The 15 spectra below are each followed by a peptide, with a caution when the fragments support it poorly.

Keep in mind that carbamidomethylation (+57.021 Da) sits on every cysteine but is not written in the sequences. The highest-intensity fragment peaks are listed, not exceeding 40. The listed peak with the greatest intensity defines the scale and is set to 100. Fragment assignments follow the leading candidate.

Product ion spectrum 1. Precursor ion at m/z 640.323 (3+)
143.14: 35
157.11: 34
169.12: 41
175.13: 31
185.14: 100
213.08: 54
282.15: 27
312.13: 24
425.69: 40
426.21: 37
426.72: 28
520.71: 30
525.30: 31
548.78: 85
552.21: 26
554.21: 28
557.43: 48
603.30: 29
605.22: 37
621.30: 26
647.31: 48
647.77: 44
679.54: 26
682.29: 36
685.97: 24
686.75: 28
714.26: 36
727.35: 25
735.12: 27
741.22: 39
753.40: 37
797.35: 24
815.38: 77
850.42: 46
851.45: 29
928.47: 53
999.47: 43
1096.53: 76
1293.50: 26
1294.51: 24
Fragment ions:
y4 525.30
y10 1293.50
y10^2 647.31
y14^2 797.35
b2 +LV 213.08
a2 185.14
y10 isotope 1294.51
Hits:
- LVIVGGSPYDDYDHQLK - very likely, 90%
Modifications: none
Explained intensity: 20%
Observed mass: 1917.947 Da
Order not fixed by the main ion series: L1-V2, V4-S7, P8-D13, H14-K17

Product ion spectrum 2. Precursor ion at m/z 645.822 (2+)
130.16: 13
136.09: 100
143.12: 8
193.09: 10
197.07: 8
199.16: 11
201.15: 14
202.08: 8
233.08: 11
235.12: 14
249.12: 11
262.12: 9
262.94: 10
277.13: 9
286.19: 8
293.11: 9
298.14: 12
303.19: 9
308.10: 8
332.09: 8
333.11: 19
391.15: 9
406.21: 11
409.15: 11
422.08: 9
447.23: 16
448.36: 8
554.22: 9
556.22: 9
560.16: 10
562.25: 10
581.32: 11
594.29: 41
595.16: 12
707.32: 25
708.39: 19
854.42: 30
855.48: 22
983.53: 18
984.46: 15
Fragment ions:
y3 +SVK 333.11
y4 +N 447.23
y5 +F 594.29
y6 +L 707.32
y7 +F 854.42
y8 +E 983.53
b3 +SGY 308.10
a4 409.15
a5 556.22
imm. Y 136.09
y5 isotope 595.16
Hits:
- SGYEFLFNSVK - near certain, 99%
Modifications: none
Explained intensity: 48%
Observed mass: 1289.629 Da
Order not fixed by the main ion series: S1-Y3, S9-K11

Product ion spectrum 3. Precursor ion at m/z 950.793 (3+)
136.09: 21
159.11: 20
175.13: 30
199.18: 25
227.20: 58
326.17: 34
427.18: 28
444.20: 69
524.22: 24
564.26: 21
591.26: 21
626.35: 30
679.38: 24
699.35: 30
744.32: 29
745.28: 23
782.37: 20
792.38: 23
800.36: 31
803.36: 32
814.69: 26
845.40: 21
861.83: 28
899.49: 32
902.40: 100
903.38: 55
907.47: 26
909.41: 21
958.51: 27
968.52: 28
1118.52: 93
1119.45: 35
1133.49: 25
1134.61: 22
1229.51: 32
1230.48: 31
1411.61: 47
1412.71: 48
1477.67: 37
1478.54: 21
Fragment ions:
y1 +R 175.13
y4 +SFD 524.22
y6 +GY 744.32
y7 +T 845.40
y8 +G 902.40
y11 +NNV 1229.51
b7 699.35
b8 +T 800.36
b9 +V 899.49
b11 +SF 1133.49
b13 +YD 1411.61
b8-18 782.37
b10-18 968.52
a10 958.51
imm. Y 136.09
y8 isotope 903.38
b11 isotope 1134.61
y11 isotope 1230.48
b13 isotope 1412.71
Hits:
- RTGGLVDTVSFYDPINNVGTGYSFDR - very likely, 90%
Modifications: none
Explained intensity: 48%
Observed mass: 2849.357 Da
Order not fixed by the main ion series: R1-D7, S10-F11, Y12-D13, P14-I15, N16-V18, G21-Y22, S23-D25

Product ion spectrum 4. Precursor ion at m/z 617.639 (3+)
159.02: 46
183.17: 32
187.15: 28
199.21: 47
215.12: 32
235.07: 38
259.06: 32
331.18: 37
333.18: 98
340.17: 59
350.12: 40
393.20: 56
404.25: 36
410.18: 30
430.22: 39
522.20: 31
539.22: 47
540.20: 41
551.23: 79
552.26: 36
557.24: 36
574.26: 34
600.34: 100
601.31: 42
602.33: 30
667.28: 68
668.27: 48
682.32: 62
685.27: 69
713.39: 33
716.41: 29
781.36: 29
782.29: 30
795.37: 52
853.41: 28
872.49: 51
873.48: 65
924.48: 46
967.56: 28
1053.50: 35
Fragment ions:
y2 +WK 333.18
y3 +A 404.25
y4 +F 551.23
y5 +M 682.32
y6 +L 795.37
y7 +E 924.48
y8 +E 1053.50
b5 557.24
b6 +Q 685.27
b4-18 410.18
b5-18 539.22
b6-18 667.28
b7-17 781.36
imm. W 159.02
y4 isotope 552.26
Hits:
- QPTTEQIEELMFAWK - near certain, 99%
Modifications: none
Explained intensity: 43%
Observed mass: 1849.895 Da
Order not fixed by the main ion series: Q1-E5, W14-K15

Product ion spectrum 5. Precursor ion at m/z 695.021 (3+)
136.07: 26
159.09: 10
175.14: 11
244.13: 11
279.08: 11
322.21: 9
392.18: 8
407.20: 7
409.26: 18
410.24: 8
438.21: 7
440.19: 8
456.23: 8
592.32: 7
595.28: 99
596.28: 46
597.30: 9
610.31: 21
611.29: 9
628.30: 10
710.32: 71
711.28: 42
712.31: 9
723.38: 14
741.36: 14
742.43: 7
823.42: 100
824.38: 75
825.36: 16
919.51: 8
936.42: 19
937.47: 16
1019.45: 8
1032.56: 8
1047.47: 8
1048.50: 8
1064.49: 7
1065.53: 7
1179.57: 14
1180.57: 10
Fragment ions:
y1 +R 175.14
y2 +F 322.21
y3 +S 409.26
y4 +W 595.28
y5 +D 710.32
y6 +L 823.42
y7 +I 936.42
y8 +Q 1064.49
y9 +D 1179.57
b5 456.23
b7 +AT 628.30
b8 +L 741.36
b10 +YD 1019.45
y3-17 392.18
y7-17 919.51
y8-17 1047.47
b5-18 438.21
b7-18 610.31
b8-18 723.38
imm. Y 136.07
imm. W 159.09
y4 isotope 596.28
b7-18 isotope 611.29
y5 isotope 711.28
b8 isotope 742.43
y9 isotope 1180.57
Hits:
- IGIGDATLYDQILDWSFR - near certain, 99%
Modifications: none
Explained intensity: 75%
Observed mass: 2082.041 Da
Order not fixed by the main ion series: I1-D5, A6-T7

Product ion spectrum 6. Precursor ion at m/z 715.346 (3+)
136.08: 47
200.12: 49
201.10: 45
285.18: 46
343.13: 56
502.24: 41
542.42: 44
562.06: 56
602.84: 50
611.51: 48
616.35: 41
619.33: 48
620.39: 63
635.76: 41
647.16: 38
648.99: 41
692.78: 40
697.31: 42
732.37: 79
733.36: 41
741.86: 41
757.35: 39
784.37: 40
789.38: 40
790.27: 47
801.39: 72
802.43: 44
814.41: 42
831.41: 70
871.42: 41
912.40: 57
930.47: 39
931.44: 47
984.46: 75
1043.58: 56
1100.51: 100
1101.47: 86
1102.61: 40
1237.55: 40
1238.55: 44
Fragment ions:
y5 616.35
y7 +NA 801.39
y8 +E 930.47
y9 +I 1043.58
y10 +G 1100.51
y11 +H 1237.55
y11^2 619.33
y13^2 +M[Oxidation]Q 757.35
y7 isotope 802.43
Hits:
- IGSM[Oxidation]NLM[Oxidation]QHGIENAQIEAR - very likely, 90%
Modifications: oxidation on M4 and oxidation on M7
Explained intensity: 24%
Observed mass: 2143.016 Da
Order not fixed by the main ion series: I1-L6, M7-Q8, N13-A14, Q15-R19

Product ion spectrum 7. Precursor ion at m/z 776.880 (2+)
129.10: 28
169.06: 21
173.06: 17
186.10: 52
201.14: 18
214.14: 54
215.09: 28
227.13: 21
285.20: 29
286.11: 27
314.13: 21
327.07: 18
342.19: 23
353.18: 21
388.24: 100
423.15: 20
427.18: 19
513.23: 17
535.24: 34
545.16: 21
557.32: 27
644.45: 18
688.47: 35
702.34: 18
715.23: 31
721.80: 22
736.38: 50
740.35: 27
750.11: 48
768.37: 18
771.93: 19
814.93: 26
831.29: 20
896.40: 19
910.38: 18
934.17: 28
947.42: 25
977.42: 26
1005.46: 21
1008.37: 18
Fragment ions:
y4 388.24
y5 +F 535.24
y8 +DM[Oxidation]L 910.38
b2 +NV 214.14
b3 +A 285.20
b4 +G 342.19
y1-18 129.10
b8-18 740.35
a2 186.10
a4 314.13
Hits:
- NVAGAVMDM[Oxidation]LFPGSK - likely, 70%
- NVAGAVM[Oxidation]DMLFPGSK - long shot, 20%
Positional isomers that this scan does not fully resolve.
Observed mass: 1551.745 Da

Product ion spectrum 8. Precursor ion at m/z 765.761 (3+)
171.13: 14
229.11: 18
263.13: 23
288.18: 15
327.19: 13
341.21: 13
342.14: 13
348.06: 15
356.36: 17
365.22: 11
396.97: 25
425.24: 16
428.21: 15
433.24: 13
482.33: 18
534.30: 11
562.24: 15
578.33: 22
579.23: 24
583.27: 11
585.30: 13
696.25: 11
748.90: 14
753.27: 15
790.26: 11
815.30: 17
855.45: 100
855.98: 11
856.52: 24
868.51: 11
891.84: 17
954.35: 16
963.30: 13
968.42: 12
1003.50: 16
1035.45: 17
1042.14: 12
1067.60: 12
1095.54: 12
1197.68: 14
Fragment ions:
y2 +IR 288.18
y7 855.45
y7^2 428.21
y9 +VL 1067.60
y13^2 753.27
b2 +YV 263.13
b5 +EAV 562.24
b7 +PM 790.26
y9^2 or a5 534.30
y8 or b9-18 968.42
Hits:
- YVEAVPMPVLEVLPLIEDIR - very likely, 90%
Modifications: none
Explained intensity: 33%
Observed mass: 2294.261 Da
Order not fixed by the main ion series: Y1-V2, E3-V5, P6-M7, P8-E11, V12-L13, P14-D18, I19-R20

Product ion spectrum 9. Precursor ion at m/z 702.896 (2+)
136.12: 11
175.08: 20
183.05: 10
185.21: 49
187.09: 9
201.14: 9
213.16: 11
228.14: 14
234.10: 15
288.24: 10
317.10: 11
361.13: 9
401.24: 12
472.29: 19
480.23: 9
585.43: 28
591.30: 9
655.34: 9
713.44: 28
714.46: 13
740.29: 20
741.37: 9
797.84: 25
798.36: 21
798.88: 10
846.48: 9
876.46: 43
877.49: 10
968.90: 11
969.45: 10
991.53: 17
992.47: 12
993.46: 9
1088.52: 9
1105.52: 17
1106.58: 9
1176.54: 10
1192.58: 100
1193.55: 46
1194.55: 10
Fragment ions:
y1 +R 175.08
y2 +L 288.24
y3 +I 401.24
y4 +A 472.29
y5 +L 585.43
y6 +Q 713.44
y7 +Y 876.46
y8 +D 991.53
y9 +N 1105.52
y10 +S 1192.58
b2 +VI 213.16
y9-17 1088.52
a2 185.21
imm. Y 136.12
y6 isotope 714.46
y7 isotope 877.49
y8 isotope 992.47
y9 isotope 1106.58
y10 isotope 1193.55
Hits:
- VISNDYQLAILR - near certain, 99%
Modifications: none
Explained intensity: 65%
Observed mass: 1403.777 Da
Order not fixed by the main ion series: V1-I2

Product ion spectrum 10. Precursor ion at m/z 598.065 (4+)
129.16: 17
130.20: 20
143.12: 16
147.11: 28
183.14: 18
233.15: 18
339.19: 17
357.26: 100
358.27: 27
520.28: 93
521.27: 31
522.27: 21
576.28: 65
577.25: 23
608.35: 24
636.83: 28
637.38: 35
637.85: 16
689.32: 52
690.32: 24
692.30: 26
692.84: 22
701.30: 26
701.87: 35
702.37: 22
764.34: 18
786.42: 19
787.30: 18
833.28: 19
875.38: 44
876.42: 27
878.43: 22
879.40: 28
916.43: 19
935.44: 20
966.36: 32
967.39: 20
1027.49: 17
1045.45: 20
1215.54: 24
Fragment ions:
y1 +K 147.11
y3 +PL 357.26
y8 878.43
y11 +SIH 1215.54
y11^2 608.35
y12^2 +G 636.83
y13^2 +E 701.87
y15^2 +GL 786.42
b5 576.28
b6 +I 689.32
b8 +EG 875.38
y1-18 129.16
y3-18 339.19
y13-17^2 or y13-18^2 692.84
y3 isotope 358.27
b5 isotope 577.25
b6 isotope 690.32
b8 isotope 876.42
Hits:
- KMCVGIEGLEGSIHGHDVIPLK - near certain, 99%
Modifications: only the fixed ones
Explained intensity: 52%
Observed mass: 2388.231 Da
Order not fixed by the main ion series: K1-G5, S12-H14, G15-I19, P20-L21

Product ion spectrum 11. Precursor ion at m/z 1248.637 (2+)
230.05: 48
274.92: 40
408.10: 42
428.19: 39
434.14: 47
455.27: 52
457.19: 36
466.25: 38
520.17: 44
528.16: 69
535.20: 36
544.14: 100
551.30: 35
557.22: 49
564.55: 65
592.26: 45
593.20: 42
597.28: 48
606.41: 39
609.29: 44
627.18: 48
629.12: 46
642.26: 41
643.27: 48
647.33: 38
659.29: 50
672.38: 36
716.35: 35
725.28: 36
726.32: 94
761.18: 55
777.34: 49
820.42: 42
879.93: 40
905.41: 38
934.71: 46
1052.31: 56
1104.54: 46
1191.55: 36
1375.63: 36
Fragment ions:
y4 434.14
y5 +Y 597.28
y6 +E 726.32
y15^2 820.42
b2 +TQ 230.05
b6 659.29
b6-17 642.26
Hits:
- TQENVSQAITLASWLAGEYSSIK - very likely, 90%
Modifications: none
Explained intensity: 20%
Observed mass: 2495.259 Da
Order not fixed by the main ion series: T1-Q2, E3-S6, Q7-A8, I9-G17, S20-K23

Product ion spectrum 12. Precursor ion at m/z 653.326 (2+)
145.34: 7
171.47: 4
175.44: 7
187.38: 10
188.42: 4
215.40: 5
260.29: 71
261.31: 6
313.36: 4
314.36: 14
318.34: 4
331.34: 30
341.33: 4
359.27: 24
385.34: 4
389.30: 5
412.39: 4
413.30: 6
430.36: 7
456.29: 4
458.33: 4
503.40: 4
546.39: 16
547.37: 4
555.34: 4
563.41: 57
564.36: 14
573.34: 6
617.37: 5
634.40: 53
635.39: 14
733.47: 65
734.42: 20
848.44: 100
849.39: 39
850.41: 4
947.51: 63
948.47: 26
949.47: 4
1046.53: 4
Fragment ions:
y1 +R 175.44
y5 563.41
y6 +A 634.40
y7 +V 733.47
y8 +D 848.44
y9 +V 947.51
y10 +V 1046.53
b2 +SG 145.34
b3 +D 260.29
b4 +V 359.27
b5 +V 458.33
b6 +D 573.34
y5-17 546.39
y6-17 617.37
b4-18 341.33
b6-18 555.34
a4 331.34
a5 430.36
y5-17 isotope 547.37
y5 isotope 564.36
y6 isotope 635.39
y7 isotope 734.42
y8 isotope 849.39
y9 isotope 948.47
Hits:
- SGDVVDVAPGYAR - near certain, 99%
Modifications: none
Explained intensity: 88%
Observed mass: 1304.637 Da
Order not fixed by the main ion series: S1-G2, P9-A12

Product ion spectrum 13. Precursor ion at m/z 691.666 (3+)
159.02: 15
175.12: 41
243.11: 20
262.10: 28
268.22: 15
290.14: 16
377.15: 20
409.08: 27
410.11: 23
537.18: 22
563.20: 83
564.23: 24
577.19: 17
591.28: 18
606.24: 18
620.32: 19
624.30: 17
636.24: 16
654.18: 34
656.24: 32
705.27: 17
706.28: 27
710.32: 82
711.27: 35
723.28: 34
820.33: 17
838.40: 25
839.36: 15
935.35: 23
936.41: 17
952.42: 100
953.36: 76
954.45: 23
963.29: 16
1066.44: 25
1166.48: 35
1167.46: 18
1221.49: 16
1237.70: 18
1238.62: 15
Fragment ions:
y1 +R 175.12
y2 +D 290.14
y3 +S 377.15
y4 +W 563.20
y5 +F 710.32
y6 +Q 838.40
y7 +N 952.42
y9 +TL 1166.48
y10 +A 1237.70
y16^2 963.29
b2 +M[Oxidation]N 262.10
b3 +F 409.08
b4 +Q 537.18
b5 +S 624.30
b6 +V 723.28
y6-18 820.33
y7-17 935.35
b5-18 606.24
b6-18 705.27
b6-17 706.28
imm. W 159.02
y4 isotope 564.23
y5 isotope 711.27
y6 isotope 839.36
y7-17 isotope 936.41
y7 isotope 953.36
y9 isotope 1167.46
y10 isotope 1238.62
Hits:
- M[Oxidation]NFQSVIATLNQFWSDR - near certain, 99%
Modifications: oxidation on M1
Explained intensity: 77%
Observed mass: 2071.976 Da
Order not fixed by the main ion series: T9-L10

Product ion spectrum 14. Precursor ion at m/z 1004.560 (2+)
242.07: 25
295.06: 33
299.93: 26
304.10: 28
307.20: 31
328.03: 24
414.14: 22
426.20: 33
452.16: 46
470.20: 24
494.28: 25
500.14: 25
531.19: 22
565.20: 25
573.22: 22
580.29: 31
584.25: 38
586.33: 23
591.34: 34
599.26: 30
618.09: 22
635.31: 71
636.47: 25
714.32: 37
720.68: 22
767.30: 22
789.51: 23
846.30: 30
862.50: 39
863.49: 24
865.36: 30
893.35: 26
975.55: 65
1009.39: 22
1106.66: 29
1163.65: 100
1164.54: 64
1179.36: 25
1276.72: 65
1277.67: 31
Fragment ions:
y5 635.31
y7 +QV 862.50
y8 +L 975.55
y9 +M 1106.66
y10 +G 1163.65
y11 +L 1276.72
b5-18 500.14
b7-18 714.32
y5 isotope 636.47
y7 isotope 863.49
y10 isotope 1164.54
y11 isotope 1277.67
Hits:
- MLDGTTLLGMLQVPLHLR - very likely, 90%
Modifications: none
Explained intensity: 43%
Observed mass: 2007.105 Da
Order not fixed by the main ion series: M1-L7, Q12-V13, P14-R18

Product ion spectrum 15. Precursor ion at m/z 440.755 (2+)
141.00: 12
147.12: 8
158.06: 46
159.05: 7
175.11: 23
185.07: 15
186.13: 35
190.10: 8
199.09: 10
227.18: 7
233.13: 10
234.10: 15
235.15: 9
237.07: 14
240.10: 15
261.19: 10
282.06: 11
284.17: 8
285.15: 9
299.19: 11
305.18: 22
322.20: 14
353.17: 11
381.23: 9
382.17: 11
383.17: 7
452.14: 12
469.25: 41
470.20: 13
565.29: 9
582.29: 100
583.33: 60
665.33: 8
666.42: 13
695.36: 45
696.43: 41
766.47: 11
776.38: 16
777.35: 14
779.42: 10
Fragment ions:
y1 +R 175.11
y2 +F 322.20
y3 +F 469.25
y4 +L 582.29
y5 +I 695.36
y6 +A 766.47
b2 +NA 186.13
b3 +I 299.19
y2-17 305.18
y4-17 565.29
b3-17 282.06
a2 158.06
y3 isotope 470.20
Hits:
- NAILFFR - near certain, 99%
Modifications: none
Explained intensity: 51%
Observed mass: 879.495 Da
Order not fixed by the main ion series: none

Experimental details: The sample material stems from Trichodesmium erythraeum IMS101. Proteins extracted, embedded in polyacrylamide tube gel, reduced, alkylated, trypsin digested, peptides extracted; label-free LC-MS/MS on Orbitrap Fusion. Enzyme used for proteolysis: trypsin. Instrument for these spectra: Orbitrap Fusion. MS2 resolution: low (0.5 m/z tolerance).